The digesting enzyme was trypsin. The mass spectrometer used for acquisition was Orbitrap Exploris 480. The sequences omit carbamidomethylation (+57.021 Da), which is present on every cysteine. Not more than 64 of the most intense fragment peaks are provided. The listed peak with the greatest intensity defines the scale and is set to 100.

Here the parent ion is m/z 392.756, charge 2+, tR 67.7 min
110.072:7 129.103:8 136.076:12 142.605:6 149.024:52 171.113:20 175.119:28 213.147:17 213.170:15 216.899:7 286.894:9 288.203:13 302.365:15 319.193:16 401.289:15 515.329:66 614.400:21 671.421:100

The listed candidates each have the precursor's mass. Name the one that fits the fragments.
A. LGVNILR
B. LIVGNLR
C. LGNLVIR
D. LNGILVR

A fits best. b and y ions with a match: 7 for A, 3 for B, 5 for C and 2 for D.

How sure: 99%
Peak identities: y1 +R = 175.12, y2 +L = 288.20, y3 +I = 401.29, y4 +N = 515.33, y5 +V = 614.40, y6 +G = 671.42, b2 +LG = 171.11